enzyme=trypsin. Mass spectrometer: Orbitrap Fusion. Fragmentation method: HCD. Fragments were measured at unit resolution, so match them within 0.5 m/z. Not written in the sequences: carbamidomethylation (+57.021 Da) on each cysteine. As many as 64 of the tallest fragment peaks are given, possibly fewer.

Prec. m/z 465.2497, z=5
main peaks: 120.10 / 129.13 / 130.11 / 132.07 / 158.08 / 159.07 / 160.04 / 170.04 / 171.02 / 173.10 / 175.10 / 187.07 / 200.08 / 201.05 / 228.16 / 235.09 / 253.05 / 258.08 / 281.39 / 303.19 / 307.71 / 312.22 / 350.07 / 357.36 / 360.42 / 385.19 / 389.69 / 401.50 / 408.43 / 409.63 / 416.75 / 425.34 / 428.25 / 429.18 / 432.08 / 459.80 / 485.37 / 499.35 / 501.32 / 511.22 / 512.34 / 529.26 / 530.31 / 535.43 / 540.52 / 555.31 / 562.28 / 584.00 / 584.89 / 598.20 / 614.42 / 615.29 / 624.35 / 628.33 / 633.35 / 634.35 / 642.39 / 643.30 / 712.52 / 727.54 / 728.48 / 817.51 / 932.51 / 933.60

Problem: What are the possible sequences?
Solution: GRVDTLWAGVTPHDALAHLHR, 99%

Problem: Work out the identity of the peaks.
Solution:
- 175.10: y_1
- 312.22: y_2
- 425.34: y_3
- 562.28: y_4
- 633.35: y_5
- 817.51: y_7
- 932.51: y_8
- 535.43: y_9²⁺
- 584.00: y_10²⁺
- 389.69: y_10³⁺
- 634.35: y_11²⁺
- 712.52: y_13²⁺
- 428.25: b_4
- 529.26: b_5
- 642.39: b_6
- 158.08: y_1-NH3
- 728.48: y_6-H2O
- 624.35: b_6-H2O
- 501.32: a_5
- 614.42: a_6
- 159.07: imm W
- 429.18: b_4 isotope
- 530.31: b_5 isotope
- 643.30: b_6 isotope

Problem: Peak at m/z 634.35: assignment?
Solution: At m/z 634.35: y_11²⁺, corresponding to the last 11 residues (TPHDALAHLHR), charge 2+.

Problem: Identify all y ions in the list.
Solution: y1, y2, y3, y4, y5, y7, y8, y9, y10, y11 and y13.

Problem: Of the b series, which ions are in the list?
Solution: b4, b5 and b6.